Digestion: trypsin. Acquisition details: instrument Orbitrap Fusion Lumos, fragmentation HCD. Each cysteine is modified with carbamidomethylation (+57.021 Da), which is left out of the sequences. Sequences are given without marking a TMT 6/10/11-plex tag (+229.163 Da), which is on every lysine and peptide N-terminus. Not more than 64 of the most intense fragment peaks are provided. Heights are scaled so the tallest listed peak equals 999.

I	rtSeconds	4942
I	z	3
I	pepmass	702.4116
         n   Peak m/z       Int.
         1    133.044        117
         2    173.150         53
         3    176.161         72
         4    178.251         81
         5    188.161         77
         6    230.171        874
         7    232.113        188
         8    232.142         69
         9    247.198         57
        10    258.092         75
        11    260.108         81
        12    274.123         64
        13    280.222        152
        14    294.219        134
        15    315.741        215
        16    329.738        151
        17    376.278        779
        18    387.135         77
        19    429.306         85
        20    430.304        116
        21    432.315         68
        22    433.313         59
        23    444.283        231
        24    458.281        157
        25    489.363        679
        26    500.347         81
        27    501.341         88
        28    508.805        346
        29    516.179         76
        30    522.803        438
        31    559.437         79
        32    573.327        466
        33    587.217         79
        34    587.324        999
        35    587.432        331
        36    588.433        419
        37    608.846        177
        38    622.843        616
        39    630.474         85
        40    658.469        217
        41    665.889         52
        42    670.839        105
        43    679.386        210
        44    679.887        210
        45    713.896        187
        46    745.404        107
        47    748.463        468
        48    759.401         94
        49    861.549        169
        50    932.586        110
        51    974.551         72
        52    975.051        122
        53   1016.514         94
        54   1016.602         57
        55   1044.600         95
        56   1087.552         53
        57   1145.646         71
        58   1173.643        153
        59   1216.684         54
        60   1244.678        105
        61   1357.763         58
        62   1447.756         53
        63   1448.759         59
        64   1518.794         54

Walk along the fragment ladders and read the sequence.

With m/z 702.4116 and charge 3+, the precursor has a neutral mass of 2104.213 Da.

y series read C-terminus first; origin at water plus a proton (19.018):
y1 376.278: +357.260 = K(+229.16)
y2 489.363: +113.085 = L/I
y3 588.433: +99.070 = V
y4 748.463: +160.030 = C(+57.02)
y5 861.549: +113.086 = L/I
y6 932.586: +71.037 = A
y 1447.756: +515.170 = an open gap
y 1518.794: +71.038 = A
Step from the final y ion to the whole peptide (MH+): 586.43 = K(+229.16) with the terminal +229.16

b ions read from the N-terminal end; the starting point is a proton (1.007):
b1 587.432: +586.425 = K(+229.16) with the terminal +229.16
b2 658.469: +71.037 = A
b 1044.600: +386.131 = an open gap
b 1173.643: +129.043 = E
b 1244.678: +71.035 = A
b 1357.763: +113.085 = L/I

Putting the steps together: KA<386.131>EALCVLK. This is not a full sequence. I and L are not distinguished.

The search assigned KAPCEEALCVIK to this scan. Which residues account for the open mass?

PC(cam)E accounts for the 386.131 gap (calc. 386.126).
Whole peptide: calculated 2104.199 Da, measured 2104.213.

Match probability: 99%
Identified fragments: 587.32 [b6(2+)], 230.17 [tag ion], 376.28 [y1], 489.36 [y2], 622.84 [b7(2+)], 748.46 [y4], 522.80 [b5(2+)], 588.43 [y3], 587.43 [b1], 658.47 [b2], 679.39 [b8(2+)], 679.89 [b8(2+) isotope], 232.11 [CV-28 internal], 861.55 [y5], 458.28 [b4(2+)], 1173.64 [b6], 329.74 [b2(2+)], 294.22 [b1(2+)], 133.04 [imm(C(cam))], 932.59 [y6], 1244.68 [b7], 1044.60 [b5], 759.40 [b9(2+)], 630.47 [a2], 260.11 [CV internal], 559.44 [a1], 587.22 [PCEEA internal], 387.14 [PCE internal], 516.18 [PCEE internal], 258.09 [PC internal], 1145.65 [a6], 274.12 [LC internal], 1448.76 [y10 isotope], 1357.76 [b8], 1016.60 [a5], 1518.79 [y11], 1216.68 [a7], 1447.76 [y10]